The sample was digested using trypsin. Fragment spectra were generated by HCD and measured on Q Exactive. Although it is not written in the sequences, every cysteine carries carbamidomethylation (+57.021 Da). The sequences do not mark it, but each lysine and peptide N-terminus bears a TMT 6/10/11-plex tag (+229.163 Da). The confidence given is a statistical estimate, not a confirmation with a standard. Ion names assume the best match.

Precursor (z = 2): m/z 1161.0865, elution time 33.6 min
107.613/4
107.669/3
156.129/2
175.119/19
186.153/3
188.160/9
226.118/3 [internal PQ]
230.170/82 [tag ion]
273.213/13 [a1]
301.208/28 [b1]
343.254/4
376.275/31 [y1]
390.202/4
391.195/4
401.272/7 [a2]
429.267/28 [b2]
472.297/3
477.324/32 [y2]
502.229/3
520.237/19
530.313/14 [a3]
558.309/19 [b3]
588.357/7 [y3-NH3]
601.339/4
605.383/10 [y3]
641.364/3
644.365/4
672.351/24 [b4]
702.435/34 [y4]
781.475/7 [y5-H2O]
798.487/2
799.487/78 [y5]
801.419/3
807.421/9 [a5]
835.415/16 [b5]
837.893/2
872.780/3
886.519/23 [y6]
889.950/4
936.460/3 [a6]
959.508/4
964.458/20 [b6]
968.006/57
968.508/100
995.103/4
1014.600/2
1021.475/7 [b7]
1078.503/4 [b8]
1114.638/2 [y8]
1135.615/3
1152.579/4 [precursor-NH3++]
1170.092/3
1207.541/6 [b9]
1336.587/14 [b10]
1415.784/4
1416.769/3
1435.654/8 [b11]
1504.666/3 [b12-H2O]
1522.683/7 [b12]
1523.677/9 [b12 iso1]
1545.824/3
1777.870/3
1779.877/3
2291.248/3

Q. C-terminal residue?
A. Lysine, i.e. K.

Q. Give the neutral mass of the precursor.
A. Taking the proton mass 1.00728 off the m/z and then multiplying by 2 gives 2320.158 Da.

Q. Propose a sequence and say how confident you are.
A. AQENYEGGEEVSPPQTK (confidence 0.99)

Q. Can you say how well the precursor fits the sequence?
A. We calculate m/z 1161.0867, so the error is -0.2 ppm.

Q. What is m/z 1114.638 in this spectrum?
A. Peak m/z 1114.638 -> y8: the last 8 residues (EVSPPQTK), charge 1+.